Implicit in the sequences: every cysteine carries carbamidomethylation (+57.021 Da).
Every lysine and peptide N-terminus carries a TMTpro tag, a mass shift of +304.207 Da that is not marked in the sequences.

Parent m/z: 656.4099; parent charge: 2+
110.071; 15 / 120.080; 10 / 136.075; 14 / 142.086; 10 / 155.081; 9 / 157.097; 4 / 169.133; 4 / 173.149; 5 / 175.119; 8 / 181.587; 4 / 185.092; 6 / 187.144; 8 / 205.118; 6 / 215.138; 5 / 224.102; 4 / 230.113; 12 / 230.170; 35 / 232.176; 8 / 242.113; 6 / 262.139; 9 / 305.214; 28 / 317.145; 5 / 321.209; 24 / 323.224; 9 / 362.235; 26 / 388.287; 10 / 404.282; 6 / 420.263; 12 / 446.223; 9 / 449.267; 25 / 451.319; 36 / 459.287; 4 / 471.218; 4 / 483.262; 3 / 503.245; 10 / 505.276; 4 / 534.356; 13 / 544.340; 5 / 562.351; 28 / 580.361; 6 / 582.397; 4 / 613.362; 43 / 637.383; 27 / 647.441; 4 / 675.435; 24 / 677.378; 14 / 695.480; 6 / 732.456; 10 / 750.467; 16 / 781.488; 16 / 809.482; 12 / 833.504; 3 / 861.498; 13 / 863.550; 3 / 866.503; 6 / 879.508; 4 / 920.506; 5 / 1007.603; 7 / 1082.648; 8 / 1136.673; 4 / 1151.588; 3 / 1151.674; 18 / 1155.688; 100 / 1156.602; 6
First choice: GSILGEK
Chance of being right: 75%
Other contenders: GSLLGEK (confidence 25%)
Leucine and isoleucine cannot be told apart here.
Peak identities for the leading candidate: 451.32 [y1] | 580.36 [y2] | 637.38 [y3] | 750.47 [y4] | 863.55 [y5] | 362.24 [b1] | 449.27 [b2] | 562.35 [b3] | 675.44 [b4] | 732.46 [b5] | 861.50 [b6] | 544.34 [b3-H2O] | 534.36 [a3] | 647.44 [a4] | 833.50 [a6] | 305.21 [intact tag]

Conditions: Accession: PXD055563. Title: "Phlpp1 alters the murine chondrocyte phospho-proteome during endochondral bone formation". Sample source (organism): Mus musculus. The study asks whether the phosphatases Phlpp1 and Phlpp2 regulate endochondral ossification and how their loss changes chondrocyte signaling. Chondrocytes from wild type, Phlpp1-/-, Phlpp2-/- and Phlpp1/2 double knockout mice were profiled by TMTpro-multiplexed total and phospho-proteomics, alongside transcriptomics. The protease here was trypsin. The instrument was Orbitrap Fusion Lumos.